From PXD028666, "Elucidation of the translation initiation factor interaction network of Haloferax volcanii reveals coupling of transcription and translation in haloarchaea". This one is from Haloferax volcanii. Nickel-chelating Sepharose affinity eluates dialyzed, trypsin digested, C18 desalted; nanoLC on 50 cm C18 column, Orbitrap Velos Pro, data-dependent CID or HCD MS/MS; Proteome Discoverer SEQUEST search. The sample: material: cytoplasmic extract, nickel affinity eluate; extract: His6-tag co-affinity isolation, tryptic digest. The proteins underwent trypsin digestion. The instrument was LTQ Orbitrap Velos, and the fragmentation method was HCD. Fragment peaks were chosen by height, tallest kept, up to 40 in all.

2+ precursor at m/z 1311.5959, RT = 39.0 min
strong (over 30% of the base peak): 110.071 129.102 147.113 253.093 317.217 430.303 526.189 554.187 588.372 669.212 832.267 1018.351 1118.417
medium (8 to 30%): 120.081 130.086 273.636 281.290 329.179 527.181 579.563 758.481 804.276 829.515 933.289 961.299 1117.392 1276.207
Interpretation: GDDEHDYEGVFEAAEEAGIGTLGIK - 0.99
Mods: none
Precursor mass error: +0.1 ppm
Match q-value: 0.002
Measured neutral mass: 2621.177 Da
Order taken from the database: G1-H5, F11-E16, G18-I19, G20-T21, G23-I24
Labelled peaks: [(147.113, "y1"), (317.217, "y3"), (430.303, "y4"), (588.372, "y6"), (758.481, "y8"), (829.515, "y9"), (554.187, "b5"), (669.212, "b6"), (832.267, "b7"), (961.299, "b8"), (1018.351, "b9"), (1117.392, "b10"), (129.102, "y1-H2O"), (130.086, "y1-NH3"), (526.189, "a5"), (804.276, "a7"), (253.093, "internal-HD"), (329.179, "internal-GIGT"), (110.071, "H immonium"), (120.081, "F immonium")]